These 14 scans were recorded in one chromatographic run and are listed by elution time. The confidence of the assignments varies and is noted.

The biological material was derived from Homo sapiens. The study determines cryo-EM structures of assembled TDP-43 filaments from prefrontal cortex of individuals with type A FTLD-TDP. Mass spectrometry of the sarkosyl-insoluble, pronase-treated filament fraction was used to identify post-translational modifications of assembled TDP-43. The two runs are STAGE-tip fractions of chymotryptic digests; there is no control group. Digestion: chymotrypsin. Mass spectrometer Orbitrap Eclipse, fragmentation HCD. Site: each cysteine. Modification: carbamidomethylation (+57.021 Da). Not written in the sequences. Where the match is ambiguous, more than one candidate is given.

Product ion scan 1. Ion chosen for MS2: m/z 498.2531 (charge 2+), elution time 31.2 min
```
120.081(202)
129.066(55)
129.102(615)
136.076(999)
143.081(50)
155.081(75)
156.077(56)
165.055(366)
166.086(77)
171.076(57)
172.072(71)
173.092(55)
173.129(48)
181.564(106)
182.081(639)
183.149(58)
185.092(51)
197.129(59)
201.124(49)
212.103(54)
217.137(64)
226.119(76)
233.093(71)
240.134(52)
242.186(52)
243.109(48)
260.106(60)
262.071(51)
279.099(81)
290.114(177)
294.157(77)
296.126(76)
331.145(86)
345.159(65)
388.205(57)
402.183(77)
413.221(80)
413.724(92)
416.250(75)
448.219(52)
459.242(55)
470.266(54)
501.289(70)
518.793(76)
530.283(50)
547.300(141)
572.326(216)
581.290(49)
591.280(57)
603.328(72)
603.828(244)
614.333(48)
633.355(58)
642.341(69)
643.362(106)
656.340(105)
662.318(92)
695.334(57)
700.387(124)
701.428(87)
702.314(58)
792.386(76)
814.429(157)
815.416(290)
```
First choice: LKGMAAAGNY
Match probability: 95%
From protein: RNA-splicing ligase RtcB homolog (RTCB, Q9Y3I0); Protein positions: 307-316
Peak identities: 136.076 -> imm. Y; 182.081 -> y1; 242.186 -> b2; 243.109 -> internal AGN; 260.106 -> internal GMA; 279.099 -> y2-NH3; 296.126 -> y2; 331.145 -> internal GMAA; 345.159 -> internal MAAA; 388.205 -> internal KGMA; 413.221 -> b4-NH3; 501.289 -> b5; 572.326 -> b6; 643.362 -> b7; 700.387 -> b8; 814.429 -> b9

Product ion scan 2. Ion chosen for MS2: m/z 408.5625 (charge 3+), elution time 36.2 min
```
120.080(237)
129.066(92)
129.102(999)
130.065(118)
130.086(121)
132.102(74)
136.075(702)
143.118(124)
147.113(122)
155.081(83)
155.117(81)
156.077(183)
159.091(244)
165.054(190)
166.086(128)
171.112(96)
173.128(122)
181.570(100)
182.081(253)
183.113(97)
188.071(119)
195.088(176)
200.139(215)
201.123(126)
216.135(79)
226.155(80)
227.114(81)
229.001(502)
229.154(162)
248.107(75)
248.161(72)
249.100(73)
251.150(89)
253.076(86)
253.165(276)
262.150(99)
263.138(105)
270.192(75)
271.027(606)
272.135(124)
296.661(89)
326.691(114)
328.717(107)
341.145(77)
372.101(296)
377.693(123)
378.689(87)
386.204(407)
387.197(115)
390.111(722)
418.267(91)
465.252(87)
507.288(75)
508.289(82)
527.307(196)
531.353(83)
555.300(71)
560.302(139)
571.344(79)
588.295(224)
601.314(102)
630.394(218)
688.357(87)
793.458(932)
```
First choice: none found

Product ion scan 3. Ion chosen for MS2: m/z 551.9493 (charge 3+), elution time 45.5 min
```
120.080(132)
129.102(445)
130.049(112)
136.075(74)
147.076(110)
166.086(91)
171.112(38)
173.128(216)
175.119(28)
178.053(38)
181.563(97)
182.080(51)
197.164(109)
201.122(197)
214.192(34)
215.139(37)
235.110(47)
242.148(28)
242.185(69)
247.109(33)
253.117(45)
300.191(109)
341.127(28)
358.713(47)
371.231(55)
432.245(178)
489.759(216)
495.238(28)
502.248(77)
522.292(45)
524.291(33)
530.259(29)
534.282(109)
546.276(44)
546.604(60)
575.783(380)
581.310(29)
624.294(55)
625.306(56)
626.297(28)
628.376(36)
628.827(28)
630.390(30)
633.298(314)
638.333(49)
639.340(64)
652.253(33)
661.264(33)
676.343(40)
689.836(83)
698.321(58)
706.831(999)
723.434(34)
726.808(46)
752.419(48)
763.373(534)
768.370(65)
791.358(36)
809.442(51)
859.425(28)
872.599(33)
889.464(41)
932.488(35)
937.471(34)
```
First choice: KIFDGDDAVRRSQF
Match probability: 99%
From protein: Diacylglycerol kinase theta (DGKQ, P52824); Protein positions: 301-314
Peak identities: 120.080 -> imm. F; 166.086 -> y1; 171.112 -> internal AV; 214.192 -> a2; 242.185 -> b2; 432.245 -> y7 2+; 489.759 -> y8 2+; 546.276 -> p-NH3 3+; 575.783 -> y10 2+; 624.294 -> y11-H2O 2+; 628.827 -> b11-NH3 2+; 633.298 -> y11 2+; 698.321 -> y12-NH3 2+; 706.831 -> y12 2+; 763.373 -> y13 2+; 791.358 -> b7

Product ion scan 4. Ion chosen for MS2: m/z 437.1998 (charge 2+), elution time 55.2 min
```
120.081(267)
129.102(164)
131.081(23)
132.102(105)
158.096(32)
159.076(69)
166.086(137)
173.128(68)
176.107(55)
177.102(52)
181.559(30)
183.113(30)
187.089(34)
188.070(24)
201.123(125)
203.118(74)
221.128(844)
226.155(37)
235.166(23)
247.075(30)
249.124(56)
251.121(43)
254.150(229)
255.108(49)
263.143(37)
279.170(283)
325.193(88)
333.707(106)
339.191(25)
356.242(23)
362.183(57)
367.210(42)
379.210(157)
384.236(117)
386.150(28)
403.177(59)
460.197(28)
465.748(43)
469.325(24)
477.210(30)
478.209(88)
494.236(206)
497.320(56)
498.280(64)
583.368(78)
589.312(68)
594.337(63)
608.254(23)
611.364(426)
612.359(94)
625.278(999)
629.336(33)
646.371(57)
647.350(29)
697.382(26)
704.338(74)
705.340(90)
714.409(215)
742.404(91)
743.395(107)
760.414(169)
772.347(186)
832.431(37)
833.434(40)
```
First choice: TFMDRGF
Match probability: 95%
From protein: Dedicator of cytokinesis protein 9 (DOCK9, Q9BZ29); Protein positions: 1035-1041
Peak identities: 120.081 -> imm. F; 166.086 -> y1; 221.128 -> a2; 247.075 -> internal MD; 249.124 -> b2; 362.183 -> y3-NH3; 379.210 -> y3; 403.177 -> internal MDR; 460.197 -> internal MDRG; 477.210 -> y4-NH3; 494.236 -> y4; 608.254 -> y5-NH3; 625.278 -> y5; 772.347 -> y6
Likely also present: LNRINML (2+), giving 132.102 -> y1; 263.143 -> y2; 384.236 -> b3; 497.320 -> b4; 611.364 -> b5; 646.371 -> y5; 742.404 -> b6; 760.414 -> y6

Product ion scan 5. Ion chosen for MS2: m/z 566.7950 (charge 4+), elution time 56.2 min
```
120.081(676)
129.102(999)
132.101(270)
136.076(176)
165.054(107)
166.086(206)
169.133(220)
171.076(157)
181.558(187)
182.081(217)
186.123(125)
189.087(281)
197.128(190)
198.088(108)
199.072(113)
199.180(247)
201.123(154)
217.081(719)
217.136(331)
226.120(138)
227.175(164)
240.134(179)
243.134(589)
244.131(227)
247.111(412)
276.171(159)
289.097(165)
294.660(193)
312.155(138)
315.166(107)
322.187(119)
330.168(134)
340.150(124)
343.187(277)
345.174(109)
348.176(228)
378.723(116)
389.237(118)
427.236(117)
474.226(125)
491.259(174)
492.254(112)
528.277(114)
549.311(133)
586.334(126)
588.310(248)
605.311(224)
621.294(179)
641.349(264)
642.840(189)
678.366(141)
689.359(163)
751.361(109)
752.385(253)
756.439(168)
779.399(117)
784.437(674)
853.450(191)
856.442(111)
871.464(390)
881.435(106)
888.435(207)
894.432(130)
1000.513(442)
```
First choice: MIKNVQKNDVNVEFSEKEL
Match probability: 90%
From protein: Protein SGT1 homolog (SUGT1, Q9Y2Z0); Protein positions: 188-206
Peak identities: 120.081 -> imm. F; 132.101 -> y1; 217.136 -> a2; 243.134 -> y2-H2O; 345.174 -> internal SEK; 389.237 -> y3; 586.334 -> b5; 588.310 -> y10-H2O 2+; 605.311 -> y5; 642.840 -> b11 2+; 752.385 -> y6; 881.435 -> y7

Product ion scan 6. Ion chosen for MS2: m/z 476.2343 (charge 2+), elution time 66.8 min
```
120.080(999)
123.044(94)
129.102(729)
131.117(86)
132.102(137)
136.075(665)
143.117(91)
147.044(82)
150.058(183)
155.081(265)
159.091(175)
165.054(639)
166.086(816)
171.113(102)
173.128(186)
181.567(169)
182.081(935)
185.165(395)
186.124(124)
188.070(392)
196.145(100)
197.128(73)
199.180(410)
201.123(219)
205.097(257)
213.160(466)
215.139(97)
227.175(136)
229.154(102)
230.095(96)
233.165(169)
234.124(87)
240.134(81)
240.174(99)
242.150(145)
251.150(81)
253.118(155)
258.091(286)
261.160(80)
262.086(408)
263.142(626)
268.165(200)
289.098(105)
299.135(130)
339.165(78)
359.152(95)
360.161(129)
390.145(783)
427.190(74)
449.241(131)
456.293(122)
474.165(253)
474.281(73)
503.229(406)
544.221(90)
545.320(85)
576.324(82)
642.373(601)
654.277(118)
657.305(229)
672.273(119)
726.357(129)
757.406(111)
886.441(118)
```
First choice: TCQIPGIY
Match probability: 90%
From protein: Collagen alpha-1(X) chain (COL10A1, Q03692); Protein positions: 590-597
Peak identities: 136.075 -> imm. Y; 182.081 -> y1; 262.086 -> b2; 268.165 -> internal IPG; 390.145 -> b3; 449.241 -> y4; 503.229 -> b4; 657.305 -> b6

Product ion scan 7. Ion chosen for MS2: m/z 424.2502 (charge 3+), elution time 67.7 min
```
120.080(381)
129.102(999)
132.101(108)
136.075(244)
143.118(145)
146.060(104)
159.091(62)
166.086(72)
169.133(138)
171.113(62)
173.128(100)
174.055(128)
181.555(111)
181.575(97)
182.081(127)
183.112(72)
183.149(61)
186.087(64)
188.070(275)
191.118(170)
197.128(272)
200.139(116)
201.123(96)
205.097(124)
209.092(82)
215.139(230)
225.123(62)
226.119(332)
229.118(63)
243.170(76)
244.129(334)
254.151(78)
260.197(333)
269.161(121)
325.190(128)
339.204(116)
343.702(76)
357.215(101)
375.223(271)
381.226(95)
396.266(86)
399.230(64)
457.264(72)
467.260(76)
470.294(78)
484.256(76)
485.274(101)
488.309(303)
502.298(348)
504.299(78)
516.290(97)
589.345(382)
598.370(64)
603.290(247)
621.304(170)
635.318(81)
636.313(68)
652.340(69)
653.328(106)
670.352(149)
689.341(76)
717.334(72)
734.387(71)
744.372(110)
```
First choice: KLNEQGLLDKL
Match probability: 99%
Peak identities: 132.101 -> y1; 243.170 -> y2-NH3; 260.197 -> y2; 339.204 -> b3-NH3; 357.215 -> y3-H2O; 375.223 -> y3; 467.260 -> b4-H2O; 470.294 -> y4-H2O; 485.274 -> b4; 488.309 -> y4; 652.340 -> b6-H2O; 653.328 -> b6-NH3; 670.352 -> b6

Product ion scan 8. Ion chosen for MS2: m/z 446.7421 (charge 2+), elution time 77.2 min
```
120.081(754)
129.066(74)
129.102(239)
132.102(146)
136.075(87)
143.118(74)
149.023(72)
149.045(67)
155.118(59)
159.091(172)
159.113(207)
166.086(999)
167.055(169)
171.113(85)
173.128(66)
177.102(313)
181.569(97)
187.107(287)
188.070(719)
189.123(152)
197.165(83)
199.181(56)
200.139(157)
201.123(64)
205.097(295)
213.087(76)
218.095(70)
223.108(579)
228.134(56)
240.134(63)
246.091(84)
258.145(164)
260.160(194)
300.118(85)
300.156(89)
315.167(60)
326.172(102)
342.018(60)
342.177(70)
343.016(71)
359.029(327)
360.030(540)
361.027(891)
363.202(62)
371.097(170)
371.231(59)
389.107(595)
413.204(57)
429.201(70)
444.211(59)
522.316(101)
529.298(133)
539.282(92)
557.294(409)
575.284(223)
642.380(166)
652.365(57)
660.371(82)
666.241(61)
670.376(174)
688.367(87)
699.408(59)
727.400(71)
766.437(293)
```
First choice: KEEGLLGF
Match probability: 95%
From protein: Mitochondrial carrier homolog 1 (MTCH1, Q9NZJ7); Protein positions: 245-252
Peak identities: 120.081 -> imm. F; 166.086 -> y1; 205.097 -> y2-H2O; 223.108 -> y2; 240.134 -> b2-H2O; 258.145 -> b2; 300.156 -> internal EGL; 429.201 -> internal EEGL; 444.211 -> b4; 529.298 -> a5; 539.282 -> b5-H2O; 557.294 -> b5; 642.380 -> a6; 652.365 -> b6-H2O; 670.376 -> b6; 699.408 -> a7; 727.400 -> b7

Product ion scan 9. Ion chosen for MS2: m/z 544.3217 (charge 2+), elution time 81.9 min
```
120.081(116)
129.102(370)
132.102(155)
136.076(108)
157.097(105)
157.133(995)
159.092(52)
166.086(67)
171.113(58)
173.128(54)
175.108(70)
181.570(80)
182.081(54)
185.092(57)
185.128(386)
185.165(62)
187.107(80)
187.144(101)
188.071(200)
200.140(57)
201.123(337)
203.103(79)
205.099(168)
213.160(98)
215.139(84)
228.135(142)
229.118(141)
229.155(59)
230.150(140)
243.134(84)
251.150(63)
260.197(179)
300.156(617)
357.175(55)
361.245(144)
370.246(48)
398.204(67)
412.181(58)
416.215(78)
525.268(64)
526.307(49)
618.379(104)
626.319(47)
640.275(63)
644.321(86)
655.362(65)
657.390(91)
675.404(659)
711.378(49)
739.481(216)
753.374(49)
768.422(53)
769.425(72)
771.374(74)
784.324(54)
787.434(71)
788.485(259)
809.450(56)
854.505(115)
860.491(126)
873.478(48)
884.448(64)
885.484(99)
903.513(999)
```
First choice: AIDIGGSLTKL
Match probability: 99%
From protein: 4'-phosphopantetheine phosphatase (PANK4, Q9NVE7); Protein positions: 38-48
Peak identities: 132.102 -> y1; 157.133 -> a2; 171.113 -> internal IG; 173.128 -> internal SL-CO; 185.128 -> b2; 187.144 -> internal LT-CO; 201.123 -> internal SL; 215.139 -> internal LT; 228.135 -> internal IGG; 229.118 -> internal ID; 230.150 -> internal TK; 260.197 -> y2; 300.156 -> b3; 361.245 -> y3; 618.379 -> y6; 657.390 -> y7-H2O; 675.404 -> y7; 788.485 -> y8; 903.513 -> y9

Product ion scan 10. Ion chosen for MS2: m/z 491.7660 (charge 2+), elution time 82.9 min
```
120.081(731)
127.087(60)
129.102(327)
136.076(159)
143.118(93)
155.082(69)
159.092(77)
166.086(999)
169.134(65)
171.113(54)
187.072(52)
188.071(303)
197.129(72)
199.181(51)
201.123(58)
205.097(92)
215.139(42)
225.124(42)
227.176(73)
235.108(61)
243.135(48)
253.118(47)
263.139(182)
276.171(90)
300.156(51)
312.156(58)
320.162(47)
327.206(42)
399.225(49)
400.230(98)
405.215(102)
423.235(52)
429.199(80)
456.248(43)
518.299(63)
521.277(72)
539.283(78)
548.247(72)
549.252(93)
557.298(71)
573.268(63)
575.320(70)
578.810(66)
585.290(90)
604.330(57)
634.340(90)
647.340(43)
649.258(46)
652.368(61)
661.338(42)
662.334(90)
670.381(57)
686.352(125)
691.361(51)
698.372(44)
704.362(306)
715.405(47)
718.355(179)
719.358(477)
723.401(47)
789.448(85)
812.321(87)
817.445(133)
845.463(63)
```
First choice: LTPSGFTIF
Match probability: 85%
Could also be: EFKIGELF [5%]
The evidence is split between these peptides.
From protein: Cytotoxic and regulatory T-cell molecule (CRTAM, O95727); Protein positions: 51-59
Peak identities under the best match: 120.081 -> imm. F; 166.086 -> y1; 197.129 -> b2-H2O; 215.139 -> b2; 399.225 -> b4; 456.248 -> b5; 686.352 -> b7-H2O; 704.362 -> b7; 789.448 -> a8; 817.445 -> b8

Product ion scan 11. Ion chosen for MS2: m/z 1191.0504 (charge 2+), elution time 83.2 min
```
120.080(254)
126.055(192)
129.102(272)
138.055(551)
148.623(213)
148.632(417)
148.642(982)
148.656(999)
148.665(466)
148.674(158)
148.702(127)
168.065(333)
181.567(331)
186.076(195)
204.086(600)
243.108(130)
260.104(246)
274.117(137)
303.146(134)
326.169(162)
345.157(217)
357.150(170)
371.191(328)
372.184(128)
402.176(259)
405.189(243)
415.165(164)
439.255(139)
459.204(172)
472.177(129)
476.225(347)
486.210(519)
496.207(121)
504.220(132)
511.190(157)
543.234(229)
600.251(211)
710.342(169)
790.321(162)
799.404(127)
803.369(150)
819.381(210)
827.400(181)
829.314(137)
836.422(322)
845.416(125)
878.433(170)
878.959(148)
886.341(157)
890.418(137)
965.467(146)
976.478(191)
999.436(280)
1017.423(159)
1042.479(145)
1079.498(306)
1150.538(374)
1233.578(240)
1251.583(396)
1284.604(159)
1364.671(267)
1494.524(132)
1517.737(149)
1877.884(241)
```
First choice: GGFGGGAGGGDGGILTANEKSTMQEL
Match probability: 90%
From protein: Keratin, type I cytoskeletal 9 (KRT9, P35527); Protein positions: 135-160
Peak identities: 120.080 -> imm. F; 243.108 -> internal GGGA; 371.191 -> y3-H2O; 372.184 -> y3-NH3; 415.165 -> b6-H2O; 476.225 -> a7; 486.210 -> b7-H2O; 504.220 -> b7; 543.234 -> b8-H2O; 600.251 -> b9-H2O; 790.321 -> b11; 819.381 -> y7-NH3; 829.314 -> b12-H2O; 836.422 -> y7; 845.416 -> y16-NH3 2+; 886.341 -> b13-H2O; 965.467 -> y8; 999.436 -> b14-H2O; 1017.423 -> b14; 1079.498 -> y9; 1150.538 -> y10; 1233.578 -> y11-H2O; 1251.583 -> y11; 1284.604 -> b17-H2O; 1364.671 -> y12; 1517.737 -> y14-NH3; 1877.884 -> y19

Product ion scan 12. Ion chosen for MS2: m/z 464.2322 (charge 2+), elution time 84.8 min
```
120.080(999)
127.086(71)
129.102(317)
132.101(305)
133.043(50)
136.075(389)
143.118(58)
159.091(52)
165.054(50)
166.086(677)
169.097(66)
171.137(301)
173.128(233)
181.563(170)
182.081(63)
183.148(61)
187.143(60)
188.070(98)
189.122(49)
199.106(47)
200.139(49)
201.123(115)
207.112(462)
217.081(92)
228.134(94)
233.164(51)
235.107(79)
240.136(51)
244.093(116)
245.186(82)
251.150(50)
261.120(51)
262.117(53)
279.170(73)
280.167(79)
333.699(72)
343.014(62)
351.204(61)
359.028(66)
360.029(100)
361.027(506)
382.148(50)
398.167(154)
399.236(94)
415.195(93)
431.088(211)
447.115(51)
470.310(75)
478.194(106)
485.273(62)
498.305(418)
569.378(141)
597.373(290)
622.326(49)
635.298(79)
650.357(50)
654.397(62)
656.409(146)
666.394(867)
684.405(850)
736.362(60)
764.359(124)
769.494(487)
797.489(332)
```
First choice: none found

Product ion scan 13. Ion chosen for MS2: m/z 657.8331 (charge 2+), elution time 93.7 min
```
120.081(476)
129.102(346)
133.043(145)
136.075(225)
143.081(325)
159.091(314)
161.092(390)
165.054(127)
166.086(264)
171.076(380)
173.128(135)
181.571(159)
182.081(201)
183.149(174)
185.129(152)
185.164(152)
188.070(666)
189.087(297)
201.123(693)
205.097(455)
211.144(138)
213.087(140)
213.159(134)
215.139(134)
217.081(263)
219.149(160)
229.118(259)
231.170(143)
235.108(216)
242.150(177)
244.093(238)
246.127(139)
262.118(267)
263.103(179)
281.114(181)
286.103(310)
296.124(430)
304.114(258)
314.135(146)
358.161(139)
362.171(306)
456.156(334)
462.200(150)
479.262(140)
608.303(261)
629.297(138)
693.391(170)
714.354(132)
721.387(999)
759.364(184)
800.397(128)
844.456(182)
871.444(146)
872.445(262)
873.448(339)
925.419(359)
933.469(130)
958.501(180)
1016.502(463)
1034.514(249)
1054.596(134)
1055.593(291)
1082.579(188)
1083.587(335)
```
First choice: HLLDELPDTVY
Match probability: 95%
From protein: E3 ubiquitin-protein ligase HUWE1 (HUWE1, Q7Z6Z7); Protein positions: 1449-1459
Peak identities: 136.075 -> imm. Y; 182.081 -> y1; 479.262 -> b4; 608.303 -> b5; 693.391 -> a6; 721.387 -> b6; 933.469 -> b8; 1016.502 -> b9-H2O; 1034.514 -> b9

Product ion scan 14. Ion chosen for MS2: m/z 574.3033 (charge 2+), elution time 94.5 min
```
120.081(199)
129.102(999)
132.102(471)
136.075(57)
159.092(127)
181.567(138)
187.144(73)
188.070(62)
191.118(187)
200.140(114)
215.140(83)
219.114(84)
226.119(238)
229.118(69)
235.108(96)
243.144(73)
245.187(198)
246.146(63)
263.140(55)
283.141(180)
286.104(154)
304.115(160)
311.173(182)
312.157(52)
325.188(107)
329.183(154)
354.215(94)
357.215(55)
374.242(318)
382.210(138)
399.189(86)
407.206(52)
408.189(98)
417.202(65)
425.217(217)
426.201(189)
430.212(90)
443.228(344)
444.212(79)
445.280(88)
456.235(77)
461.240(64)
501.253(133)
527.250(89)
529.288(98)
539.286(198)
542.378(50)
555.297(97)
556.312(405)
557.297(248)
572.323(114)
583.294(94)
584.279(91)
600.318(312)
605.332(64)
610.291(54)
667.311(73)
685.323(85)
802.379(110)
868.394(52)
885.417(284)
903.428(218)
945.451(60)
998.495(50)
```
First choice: AFGPQVSDTLL
Match probability: 99%
From protein: Dynactin subunit 1 (DCTN1, Q14203); Protein positions: 818-828
Peak identities: 120.081 -> imm. F; 132.102 -> y1; 191.118 -> a2; 219.114 -> b2; 245.187 -> y2; 283.141 -> internal GPQ; 286.104 -> internal SDT-H2O; 304.115 -> internal SDT; 325.188 -> internal PQV; 382.210 -> internal GPQV; 417.202 -> internal SDTL; 430.212 -> internal FGPQ; 501.253 -> b5; 527.250 -> internal PQVSD; 572.323 -> a6; 583.294 -> b6-NH3; 600.318 -> b6; 802.379 -> b8; 885.417 -> b9-H2O; 903.428 -> b9; 998.495 -> b10-H2O